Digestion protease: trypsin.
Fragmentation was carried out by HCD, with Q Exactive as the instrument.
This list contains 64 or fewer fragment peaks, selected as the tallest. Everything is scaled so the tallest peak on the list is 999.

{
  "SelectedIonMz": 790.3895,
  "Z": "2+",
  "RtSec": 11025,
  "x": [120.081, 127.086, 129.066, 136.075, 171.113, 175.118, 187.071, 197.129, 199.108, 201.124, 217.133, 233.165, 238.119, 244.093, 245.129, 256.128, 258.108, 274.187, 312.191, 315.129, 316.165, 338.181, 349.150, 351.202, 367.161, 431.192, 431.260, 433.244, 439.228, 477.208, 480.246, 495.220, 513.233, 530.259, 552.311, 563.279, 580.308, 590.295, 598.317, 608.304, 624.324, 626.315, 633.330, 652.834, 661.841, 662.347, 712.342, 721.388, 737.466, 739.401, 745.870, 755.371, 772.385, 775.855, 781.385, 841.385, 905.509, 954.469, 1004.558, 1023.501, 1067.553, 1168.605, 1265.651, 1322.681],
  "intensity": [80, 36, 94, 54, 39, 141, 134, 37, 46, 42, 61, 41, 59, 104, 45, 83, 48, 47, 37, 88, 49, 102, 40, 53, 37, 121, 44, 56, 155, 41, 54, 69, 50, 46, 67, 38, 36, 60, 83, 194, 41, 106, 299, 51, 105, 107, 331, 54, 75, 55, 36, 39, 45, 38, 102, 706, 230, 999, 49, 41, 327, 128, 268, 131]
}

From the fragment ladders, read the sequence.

The precursor, m/z 790.3895 with charge state 2+, has neutral mass 1578.764 Da.

From the C-terminus, the y series, with water plus one proton (19.018) as its origin:
y1 175.118: +156.100 = R
y2 338.181: +163.063 = Y
y3 439.228: +101.047 = T
y4 552.311: +113.083 = L/I
y5 712.342: +160.031 = C(+57.02)
y6 841.385: +129.043 = E
y7 954.469: +113.084 = L/I
y8 1067.553: +113.084 = L/I
y9 1168.605: +101.052 = T
y10 1265.651: +97.046 = P
y11 1322.681: +57.030 = G
The whole peptide (MH+) lies 257.09 above the last y ion, matching perhaps C(+57.02) + P, or E + Q (order unknown)

b series (read from the N-terminus; start 1.007, a proton):
b ion 129.066: +128.059 = perhaps Q, or A + G (order unknown)
b ion 258.108: +129.042 = E
b ion 315.129: +57.021 = G
b ion 513.233: +198.104 = perhaps P + T (order unknown)
b ion 626.315: +113.082 = L/I
b ion 739.401: +113.086 = L/I

Partial sequence: <gap 128.059>EGPTLLEC(cam)LTYR. L = Leu or Ile.

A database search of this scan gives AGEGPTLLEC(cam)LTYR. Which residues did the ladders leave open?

128.059: AG, 128.059 by calculation
Calculated mass 1578.771 Da; observed 1578.764 Da.

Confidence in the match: secure
Labelled peaks: [(175.118, "y1"), (338.181, "y2"), (439.228, "y3"), (552.311, "y4"), (712.342, "y5"), (841.385, "y6"), (954.469, "y7"), (1067.553, "y8"), (1168.605, "y9"), (1265.651, "y10"), (633.330, "y10^2"), (1322.681, "y11"), (661.841, "y11^2"), (129.066, "b2"), (258.108, "b3"), (315.129, "b4"), (513.233, "b6"), (626.315, "b7"), (739.401, "b8"), (624.324, "y10-H2O^2"), (652.834, "y11-H2O^2"), (745.870, "y13-H2O^2"), (495.220, "b6-H2O"), (608.304, "b7-H2O"), (721.388, "b8-H2O"), (598.317, "a7"), (781.385, "prec-H2O^2"), (171.113, "PT-CO internal"), (187.071, "GE internal"), (199.108, "PT internal"), (238.119, "GPT-H2O internal"), (244.093, "GEG internal"), (256.128, "GPT internal"), (312.191, "PTL internal"), (136.075, "Y immonium"), (662.347, "y11^2 iso1")]